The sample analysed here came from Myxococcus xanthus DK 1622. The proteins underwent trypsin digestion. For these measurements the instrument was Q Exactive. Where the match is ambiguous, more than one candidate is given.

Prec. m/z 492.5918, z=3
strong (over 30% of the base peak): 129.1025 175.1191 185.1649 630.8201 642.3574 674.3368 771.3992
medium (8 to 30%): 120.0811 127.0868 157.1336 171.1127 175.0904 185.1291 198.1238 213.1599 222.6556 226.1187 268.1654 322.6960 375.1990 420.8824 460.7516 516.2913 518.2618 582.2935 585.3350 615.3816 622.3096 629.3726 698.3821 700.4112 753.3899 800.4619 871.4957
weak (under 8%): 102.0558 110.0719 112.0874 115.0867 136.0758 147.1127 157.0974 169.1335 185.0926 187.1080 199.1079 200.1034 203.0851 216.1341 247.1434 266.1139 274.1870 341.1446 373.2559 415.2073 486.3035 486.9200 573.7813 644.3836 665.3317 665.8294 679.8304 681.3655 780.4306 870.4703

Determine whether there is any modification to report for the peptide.
No, none to report.

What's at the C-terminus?
Arginine (R).

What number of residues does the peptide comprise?
It contains 12 residues.

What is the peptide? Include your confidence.
KSPQDFEAELRR - 0.99

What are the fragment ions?
102.0558,imm E
112.0874,imm R-NH3
120.0811,imm F
157.0974,b3++
175.1191,y1
198.1238,b2-H2O
199.1079,b2-NH3
216.1341,b2
222.6556,y3++
322.6960,y5++
341.1446,int(PQD)
420.8824,y10+++
460.7516,y7++
486.9200,prec-NH3+++
518.2618,y8++
573.7813,y9-NH3++
582.2935,y9++
622.3096,y10-NH3++
630.8201,y10++
644.3836,y5
665.3317,y11-H2O++
665.8294,y11-NH3++
674.3368,y11++